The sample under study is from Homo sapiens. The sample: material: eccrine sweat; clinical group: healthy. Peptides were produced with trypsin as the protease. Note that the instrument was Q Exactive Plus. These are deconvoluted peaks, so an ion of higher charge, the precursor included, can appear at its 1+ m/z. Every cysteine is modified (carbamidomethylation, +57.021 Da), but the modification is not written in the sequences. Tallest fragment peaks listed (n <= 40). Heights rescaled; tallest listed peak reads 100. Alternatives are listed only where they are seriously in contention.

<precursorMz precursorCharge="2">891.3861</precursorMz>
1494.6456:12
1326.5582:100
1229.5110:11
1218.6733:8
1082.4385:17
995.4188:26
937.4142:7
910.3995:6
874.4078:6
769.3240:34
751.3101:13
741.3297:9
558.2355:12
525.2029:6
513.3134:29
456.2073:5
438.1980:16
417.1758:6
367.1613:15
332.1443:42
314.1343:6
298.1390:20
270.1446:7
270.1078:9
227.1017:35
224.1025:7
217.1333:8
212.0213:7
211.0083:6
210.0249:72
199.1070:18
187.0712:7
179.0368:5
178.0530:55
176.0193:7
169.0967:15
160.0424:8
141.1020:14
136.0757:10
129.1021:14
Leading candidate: EGTPAPFGDQSHPEPES (confident)
Elemental formula: C76H108N20O30; Theoretical neutral mass: 1780.7540 Da; Precursor error: +2.0 ppm; Intensity explained: 38%; Neutral mass: 1780.758 Da; Termini: one end was not made by the enzyme; Order not fixed by the main ion series: E1-G2, P4-A5, G8-D9, Q10-H12, P13-E14, P15-S17
Identified fragments: b2 (187.07); b3-H2O (270.11); int(TPA) (270.14); y3-H2O (314.13); y3 (332.14); b4-H2O (367.16); int(PFGD) (417.18); b5-H2O (438.20); b5 (456.21); y5 (558.24); y8 (910.40); y10 (1082.44); y11 (1229.51); y12 (1326.56); y14 (1494.65)